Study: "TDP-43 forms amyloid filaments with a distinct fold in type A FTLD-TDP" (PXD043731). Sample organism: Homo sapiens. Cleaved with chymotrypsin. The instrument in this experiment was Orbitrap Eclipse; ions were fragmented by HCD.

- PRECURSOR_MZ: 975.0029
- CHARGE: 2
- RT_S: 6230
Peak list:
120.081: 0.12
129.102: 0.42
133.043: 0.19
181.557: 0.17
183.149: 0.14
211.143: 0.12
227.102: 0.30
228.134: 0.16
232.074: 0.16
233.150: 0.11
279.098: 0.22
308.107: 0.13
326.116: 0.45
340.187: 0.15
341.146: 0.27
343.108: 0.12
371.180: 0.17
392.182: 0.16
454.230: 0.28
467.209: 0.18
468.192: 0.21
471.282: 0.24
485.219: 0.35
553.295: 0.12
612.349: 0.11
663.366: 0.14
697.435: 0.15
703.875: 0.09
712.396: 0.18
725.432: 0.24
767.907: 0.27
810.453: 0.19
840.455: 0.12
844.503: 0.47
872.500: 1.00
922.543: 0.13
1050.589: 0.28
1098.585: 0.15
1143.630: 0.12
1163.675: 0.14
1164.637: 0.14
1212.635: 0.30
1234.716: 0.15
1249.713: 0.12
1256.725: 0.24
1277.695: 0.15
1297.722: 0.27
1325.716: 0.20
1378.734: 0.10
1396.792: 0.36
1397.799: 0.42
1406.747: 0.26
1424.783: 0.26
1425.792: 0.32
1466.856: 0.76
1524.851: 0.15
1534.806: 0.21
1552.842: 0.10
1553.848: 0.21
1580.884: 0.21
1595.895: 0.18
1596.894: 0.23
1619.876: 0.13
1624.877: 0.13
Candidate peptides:
  DLIRNLFPENLVQAC(cam)F [0.99]
Modifications: carbamidomethylation on C15 | Molecular formula: C88H137N23O25S | Mass error: +1.8 ppm | Explained intensity: 45% | Backbone bonds with an ion: 9 of 15 | Source protein: Excitatory amino acid transporter 2 (SLC1A2, P43004) | Protein positions: 170-185 | Residues the ladder does not order: D1-N5, P8-E9, C15-F16
Labelled peaks:
mz,ion
120.08,F immonium
133.04,C(cam) immonium
308.11,y2-18
326.12,y2
341.15,internal PEN
454.23,internal PENL
553.30,internal PENLV
612.35,b5
663.37,b11(2+)
697.44,a6
725.43,b6
767.91,b13-18(2+)
844.50,a7
872.50,b7
1098.59,b9
1212.64,b10
1297.72,a11
1325.72,b11
1396.79,a12
1397.80,a12 13C
1424.78,b12
1425.79,b12 13C
1524.85,a13
1552.84,b13